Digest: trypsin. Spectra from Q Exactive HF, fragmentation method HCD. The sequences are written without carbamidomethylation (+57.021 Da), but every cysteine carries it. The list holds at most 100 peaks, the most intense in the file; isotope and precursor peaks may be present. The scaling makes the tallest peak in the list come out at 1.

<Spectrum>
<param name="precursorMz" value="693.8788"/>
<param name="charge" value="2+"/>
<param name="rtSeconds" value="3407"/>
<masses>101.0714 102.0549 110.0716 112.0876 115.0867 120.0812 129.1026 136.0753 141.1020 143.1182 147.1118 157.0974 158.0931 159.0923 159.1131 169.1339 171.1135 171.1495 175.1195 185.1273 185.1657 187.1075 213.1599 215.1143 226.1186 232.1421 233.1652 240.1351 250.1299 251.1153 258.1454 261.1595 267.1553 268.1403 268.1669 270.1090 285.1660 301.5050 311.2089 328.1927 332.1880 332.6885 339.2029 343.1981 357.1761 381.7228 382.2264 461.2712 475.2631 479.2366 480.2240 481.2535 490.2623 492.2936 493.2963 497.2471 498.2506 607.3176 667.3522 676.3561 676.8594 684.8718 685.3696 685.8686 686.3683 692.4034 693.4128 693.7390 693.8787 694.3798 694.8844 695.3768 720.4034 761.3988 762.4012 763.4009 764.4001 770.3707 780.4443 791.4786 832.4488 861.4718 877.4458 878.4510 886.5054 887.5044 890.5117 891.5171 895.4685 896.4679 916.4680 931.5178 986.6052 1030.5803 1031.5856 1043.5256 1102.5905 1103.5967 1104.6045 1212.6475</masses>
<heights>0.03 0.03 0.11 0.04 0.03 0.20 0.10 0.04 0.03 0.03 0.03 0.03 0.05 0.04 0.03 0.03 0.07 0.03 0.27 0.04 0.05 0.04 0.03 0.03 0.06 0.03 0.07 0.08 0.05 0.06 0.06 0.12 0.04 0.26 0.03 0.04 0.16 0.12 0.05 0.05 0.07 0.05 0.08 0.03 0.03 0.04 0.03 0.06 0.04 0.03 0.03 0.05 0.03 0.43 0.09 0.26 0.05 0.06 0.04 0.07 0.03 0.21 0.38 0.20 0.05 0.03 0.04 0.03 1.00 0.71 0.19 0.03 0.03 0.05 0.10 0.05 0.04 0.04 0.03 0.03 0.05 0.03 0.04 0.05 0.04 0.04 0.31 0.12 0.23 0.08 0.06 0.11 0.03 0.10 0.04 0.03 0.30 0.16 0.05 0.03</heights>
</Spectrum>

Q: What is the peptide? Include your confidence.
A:
1) QRPDGLLDFLGR - near certain

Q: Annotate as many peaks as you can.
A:
precursor++: 693.8787
precursor++ M+1: 694.3798
y4+: 492.2936
precursor-NH3++: 685.3696
y8+: 890.5117
y10+: 1102.5905
y1+: 175.1195
b2-NH3+: 268.1403
b4+: 497.2471
b8+: 895.4685
precursor-H2O++: 684.8718
immonium F: 120.0812
precursor-NH3++ M+1: 685.8686
precursor++ M+2: 694.8844
y10+ M+1: 1103.5967
b2+: 285.1660
int. FL: 261.1595
y8+ M+1: 891.5171
y4+ M+1: 493.2963
b8+ M+1: 896.4679
int. FL-CO: 233.1652
int. GL: 171.1135
y5+: 607.3176
precursor-NH3++ M+2: 686.3683
b8-NH3+: 878.4510
y1-NH3+: 158.0931
b4+ M+1: 498.2506
y3-NH3+: 328.1927
y10+ M+2: 1104.6045
b8-H2O+: 877.4458
b2-H2O+: 267.1553
y4-NH3+: 475.2631
int. PDG: 270.1090
immonium R-NH3: 112.0876
b6+: 667.3522
b7-H2O++: 381.7228
y2-NH3+: 215.1143
b11+: 1212.6475
a1+: 101.0714
b7+: 780.4443
int. GL-CO: 143.1182
b4-H2O+: 479.2366
y6+: 720.4034
b4-NH3+: 480.2240
y2+: 232.1421
b7-H2O++ M+1: 382.2264

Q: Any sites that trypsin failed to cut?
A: Count: 0.